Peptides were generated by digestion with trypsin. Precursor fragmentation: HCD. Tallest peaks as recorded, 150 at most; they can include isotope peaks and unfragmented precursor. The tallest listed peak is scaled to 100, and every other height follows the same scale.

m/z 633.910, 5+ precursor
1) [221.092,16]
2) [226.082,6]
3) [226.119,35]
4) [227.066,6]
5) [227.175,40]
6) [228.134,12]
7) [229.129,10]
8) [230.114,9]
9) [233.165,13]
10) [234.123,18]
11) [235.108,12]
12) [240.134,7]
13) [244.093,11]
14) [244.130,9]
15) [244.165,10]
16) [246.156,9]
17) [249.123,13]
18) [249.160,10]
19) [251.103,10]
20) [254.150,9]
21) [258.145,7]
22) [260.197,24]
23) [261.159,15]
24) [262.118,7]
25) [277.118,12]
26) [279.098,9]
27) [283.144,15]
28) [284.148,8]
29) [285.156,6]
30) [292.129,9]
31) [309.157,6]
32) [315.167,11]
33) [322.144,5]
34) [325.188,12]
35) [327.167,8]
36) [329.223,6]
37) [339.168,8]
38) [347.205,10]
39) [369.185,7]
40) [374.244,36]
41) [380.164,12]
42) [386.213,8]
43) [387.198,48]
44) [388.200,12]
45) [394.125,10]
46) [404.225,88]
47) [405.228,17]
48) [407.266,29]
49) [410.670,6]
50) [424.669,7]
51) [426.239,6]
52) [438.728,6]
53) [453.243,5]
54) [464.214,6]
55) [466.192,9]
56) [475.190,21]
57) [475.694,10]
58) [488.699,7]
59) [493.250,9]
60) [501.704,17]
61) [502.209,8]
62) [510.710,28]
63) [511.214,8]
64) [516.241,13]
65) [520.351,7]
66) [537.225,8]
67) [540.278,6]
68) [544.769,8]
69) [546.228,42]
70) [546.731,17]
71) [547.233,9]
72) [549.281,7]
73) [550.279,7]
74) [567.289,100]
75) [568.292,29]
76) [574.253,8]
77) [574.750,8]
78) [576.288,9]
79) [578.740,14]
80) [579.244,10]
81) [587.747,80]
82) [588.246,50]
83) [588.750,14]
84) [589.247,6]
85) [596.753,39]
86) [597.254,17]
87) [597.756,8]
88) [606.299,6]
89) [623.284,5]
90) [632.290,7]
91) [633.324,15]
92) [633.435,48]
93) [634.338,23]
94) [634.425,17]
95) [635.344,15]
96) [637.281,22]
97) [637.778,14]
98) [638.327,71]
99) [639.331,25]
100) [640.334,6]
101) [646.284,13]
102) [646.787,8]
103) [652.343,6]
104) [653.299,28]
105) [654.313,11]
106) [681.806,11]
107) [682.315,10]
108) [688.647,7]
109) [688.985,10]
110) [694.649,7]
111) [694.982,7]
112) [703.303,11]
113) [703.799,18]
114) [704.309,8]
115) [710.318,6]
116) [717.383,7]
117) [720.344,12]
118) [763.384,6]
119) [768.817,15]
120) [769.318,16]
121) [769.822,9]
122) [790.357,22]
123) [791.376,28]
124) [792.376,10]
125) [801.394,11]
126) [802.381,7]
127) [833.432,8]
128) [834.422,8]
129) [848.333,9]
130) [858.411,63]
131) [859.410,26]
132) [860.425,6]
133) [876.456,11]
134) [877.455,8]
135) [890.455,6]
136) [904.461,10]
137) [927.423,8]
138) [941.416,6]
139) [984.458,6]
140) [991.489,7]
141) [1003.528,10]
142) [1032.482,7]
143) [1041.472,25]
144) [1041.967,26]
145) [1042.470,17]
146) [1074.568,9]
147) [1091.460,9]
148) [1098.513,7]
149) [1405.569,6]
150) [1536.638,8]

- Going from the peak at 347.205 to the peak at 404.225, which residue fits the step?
  Spacing 57.020 -> glycine (G), residue mass 57.021.

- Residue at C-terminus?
  Arginine, R.

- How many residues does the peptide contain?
  32 residues.

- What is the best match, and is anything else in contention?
  - DQDGHGTHTAATVAGSPVHGANLLGYAYGTAR (near certain, 99%)

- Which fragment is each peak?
  internal GY = 221.092, b2-H2O = 226.082, internal TAA-H2O = 226.119, b2-NH3 = 227.066, internal LL = 227.175, internal NL = 228.134, y2-NH3 = 229.129, internal GTA = 230.114, internal YA = 235.108, b2 = 244.093, internal TAA = 244.130, y2 = 246.156, internal GYA = 292.129, y3 = 347.205, y4-H2O = 386.213, y4-NH3 = 387.198, y4-NH3 isotope = 388.200, y4 = 404.225, y4 isotope = 405.228, b8^2 = 424.669, b9-H2O^2 = 466.192, b9^2 = 475.190, b9^2 isotope = 475.694, b10-H2O^2 = 501.704, b10-H2O^2 isotope = 502.209, b10^2 = 510.710, b10^2 isotope = 511.214, b11-H2O^2 = 537.225, b11^2 = 546.228, b11^2 isotope = 546.731, b11^2 2nd isotope = 547.233, y5-H2O = 549.281, y5 = 567.289, y5 isotope = 568.292, internal PVHGAN = 576.288, b12-H2O^2 = 587.747, b12-H2O^2 isotope = 588.246, b12-H2O^2 2nd isotope = 588.750, b12-H2O^2 3rd isotope = 589.247, b12^2 = 596.753, b12^2 isotope = 597.254, b12^2 2nd isotope = 597.756, b13-H2O^2 = 637.281, b13-H2O^2 isotope = 637.778, y6 = 638.327, y6 isotope = 639.331, y6 2nd isotope = 640.334, b13^2 = 646.284, b13^2 isotope = 646.787, b14^2 = 681.806, b22^3 = 694.649, b22^3 isotope = 694.982, b15^2 = 710.318, y7 = 801.394, b8 = 848.333, y8 = 858.411, y8 isotope = 859.410, b21^2 = 984.458, b22^2 = 1041.472, b22^2 isotope = 1041.967, b22^2 2nd isotope = 1042.470, b11 = 1091.460
Probable co-eluting peptide: NVTPQVQGVNFGGTNIMGEEYHHHEPDR/5 at m/z 633.29, with b3 = 315.167, y4 = 516.241, b5 = 540.278, y5 = 653.299, y6 = 790.357, y7 = 927.423, y12 = 1536.638